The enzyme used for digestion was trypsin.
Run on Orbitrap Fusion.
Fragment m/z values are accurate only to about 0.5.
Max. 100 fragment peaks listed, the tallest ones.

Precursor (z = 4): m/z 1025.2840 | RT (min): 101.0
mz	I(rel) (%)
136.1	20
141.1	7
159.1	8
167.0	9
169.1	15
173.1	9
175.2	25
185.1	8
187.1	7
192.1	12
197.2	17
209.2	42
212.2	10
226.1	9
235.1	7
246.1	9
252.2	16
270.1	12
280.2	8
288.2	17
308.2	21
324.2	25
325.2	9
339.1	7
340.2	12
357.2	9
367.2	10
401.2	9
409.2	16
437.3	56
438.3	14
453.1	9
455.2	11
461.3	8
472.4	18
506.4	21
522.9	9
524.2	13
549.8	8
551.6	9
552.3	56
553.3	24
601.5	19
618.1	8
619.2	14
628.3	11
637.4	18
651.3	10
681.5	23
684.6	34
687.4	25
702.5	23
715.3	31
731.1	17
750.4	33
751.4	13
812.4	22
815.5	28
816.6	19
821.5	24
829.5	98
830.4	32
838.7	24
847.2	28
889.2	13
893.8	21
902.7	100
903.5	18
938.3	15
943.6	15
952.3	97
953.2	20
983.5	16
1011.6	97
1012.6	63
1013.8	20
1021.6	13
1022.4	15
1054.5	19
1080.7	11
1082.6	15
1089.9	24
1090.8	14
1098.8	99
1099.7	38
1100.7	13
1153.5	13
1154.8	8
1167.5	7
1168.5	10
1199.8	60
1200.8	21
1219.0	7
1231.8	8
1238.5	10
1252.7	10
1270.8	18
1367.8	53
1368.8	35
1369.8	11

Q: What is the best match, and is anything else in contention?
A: AHDLSLLASSGTHAVTNQVPPLEDYNPATSPVLTEALIR
Reliability: 99%
Other candidates: none in contention

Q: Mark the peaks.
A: 175.2: y1 +R, 288.2: y2 +I, 401.2: y3 +L, 472.4: y4 +A, 601.5: y5 +E, 702.5: y6 +T, 815.5: y7 +L, 1011.6: y9 +PV, 1199.8: y11 +TS, 1270.8: y12 +A, 1367.8: y13 +P, 684.6: y13^2, 209.2: b2 +AH, 324.2: b3 +D, 437.3: b4 +L, 524.2: b5 +S, 637.4: b6 +L, 750.4: b7 +L, 821.5: b8 +A, 681.5: b14^2, 731.1: b15^2 +V, 838.7: b17^2 +TN, 902.7: b18^2 +Q, 952.3: b19^2 +V, 1080.7: y10-H2O, 409.2: a4, 506.4: y9^2 or b5-H2O, 1098.8: y10 or y20^2, 136.1: Imm-Y, 438.3: b4+i, 751.4: b7+i, 1012.6: y9+i, 1200.8: y11+i, 1368.8: y13+i

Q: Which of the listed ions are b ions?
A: b2, b3, b4, b5, b6, b7, b8, b14, b15, b17, b18 and b19.

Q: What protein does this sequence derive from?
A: Acyl-CoA dehydrogenase (MSMEG_1387, A0QS85), residues 2 to 40.

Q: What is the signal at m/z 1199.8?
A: m/z 1199.8 is assigned as y11, that is, the last 11 residues (TSPVLTEALIR), charge 1+.